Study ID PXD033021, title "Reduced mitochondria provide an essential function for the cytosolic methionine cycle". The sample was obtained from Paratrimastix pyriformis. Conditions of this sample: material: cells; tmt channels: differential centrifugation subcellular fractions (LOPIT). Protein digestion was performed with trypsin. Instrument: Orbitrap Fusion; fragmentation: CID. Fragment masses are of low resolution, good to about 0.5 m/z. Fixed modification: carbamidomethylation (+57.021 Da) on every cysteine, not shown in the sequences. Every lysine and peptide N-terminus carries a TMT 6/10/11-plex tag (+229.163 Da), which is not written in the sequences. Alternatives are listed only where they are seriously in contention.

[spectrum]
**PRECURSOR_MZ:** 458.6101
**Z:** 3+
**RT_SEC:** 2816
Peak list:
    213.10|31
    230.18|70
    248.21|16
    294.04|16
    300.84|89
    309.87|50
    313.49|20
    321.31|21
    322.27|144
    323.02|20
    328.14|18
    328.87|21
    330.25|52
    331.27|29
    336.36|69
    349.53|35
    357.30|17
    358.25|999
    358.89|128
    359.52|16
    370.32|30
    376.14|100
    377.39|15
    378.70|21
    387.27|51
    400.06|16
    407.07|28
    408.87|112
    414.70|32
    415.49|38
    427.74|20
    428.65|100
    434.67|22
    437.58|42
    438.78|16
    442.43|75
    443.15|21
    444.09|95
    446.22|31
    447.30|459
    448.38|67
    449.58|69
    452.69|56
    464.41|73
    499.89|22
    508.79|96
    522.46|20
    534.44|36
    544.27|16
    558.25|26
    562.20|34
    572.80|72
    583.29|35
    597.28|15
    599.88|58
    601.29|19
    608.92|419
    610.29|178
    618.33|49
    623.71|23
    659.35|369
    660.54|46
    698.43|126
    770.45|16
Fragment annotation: 376.14 y1 +K; 447.30 y2 +A; 562.20 y3 +D; 659.35 y4 +P; 330.25 y4++; 444.09 b2 +TL; 300.84 b3++ +R; 499.89 b7++; 698.43 b4-NH3; 358.25 b4++ or y1-H2O; 448.38 y2 isotope; 660.54 y4 isotope
Ranked matches:
#1 TLRDPDAK: 0.99
Monoisotopic mass: 1372.8080 Da; Cleavages seen: 6 of 7; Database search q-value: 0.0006; Protein match: Uncharacterized protein (PAPYR_2431, A0ABQ8UTG7); Organism: Paratrimastix pyriformis; Order not shown by the fragments: T1-L2